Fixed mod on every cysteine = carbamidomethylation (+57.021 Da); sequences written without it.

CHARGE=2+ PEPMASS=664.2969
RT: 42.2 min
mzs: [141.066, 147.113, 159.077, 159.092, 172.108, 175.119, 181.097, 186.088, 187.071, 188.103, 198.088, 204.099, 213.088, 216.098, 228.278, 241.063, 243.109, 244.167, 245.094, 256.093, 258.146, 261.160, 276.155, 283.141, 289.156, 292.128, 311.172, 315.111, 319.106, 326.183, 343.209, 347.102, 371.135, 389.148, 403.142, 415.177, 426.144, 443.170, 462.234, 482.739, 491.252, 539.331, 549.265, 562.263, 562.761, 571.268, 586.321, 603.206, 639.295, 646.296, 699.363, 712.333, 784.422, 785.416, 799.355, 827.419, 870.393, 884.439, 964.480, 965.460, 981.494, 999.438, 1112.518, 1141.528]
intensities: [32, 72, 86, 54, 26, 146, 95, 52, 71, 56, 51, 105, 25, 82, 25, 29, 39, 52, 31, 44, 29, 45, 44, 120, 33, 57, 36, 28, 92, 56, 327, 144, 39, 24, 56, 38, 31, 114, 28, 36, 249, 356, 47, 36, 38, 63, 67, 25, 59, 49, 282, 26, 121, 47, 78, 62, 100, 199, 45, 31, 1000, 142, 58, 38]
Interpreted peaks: [(159.08, "a2"), (175.12, "y1"), (186.09, "GQ internal"), (187.07, "b2"), (283.14, "PGQ internal"), (315.11, "CPG internal"), (319.11, "a3"), (326.18, "y3-17"), (343.21, "y3"), (347.10, "b3"), (426.14, "b4-18"), (443.17, "CPGQ internal"), (482.74, "y9-17(2+)"), (491.25, "y9(2+)"), (539.33, "y5"), (571.27, "y10(2+)"), (639.30, "PGQCPV internal"), (699.36, "y6"), (827.42, "y7"), (884.44, "y8"), (981.49, "y9"), (1141.53, "y10")]
ID: N(deam)ACPGQCPVPAR 0.98
Modifications: deamidation on N1; Theoretical neutral mass: 1326.5809 Da; Bonds covered: 8 of 11; Observed mass: 1326.579 Da; Order not shown by the fragments: N1-A2, P8-V9, P10-A11

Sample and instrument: Organism: Bombyx mori. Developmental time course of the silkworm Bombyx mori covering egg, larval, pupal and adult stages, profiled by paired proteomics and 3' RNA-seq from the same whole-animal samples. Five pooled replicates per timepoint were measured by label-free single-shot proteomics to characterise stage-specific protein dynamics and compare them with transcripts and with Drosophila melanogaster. Digestion was done with trypsin. The instrument was Orbitrap Exploris 480, and the fragmentation method was HCD.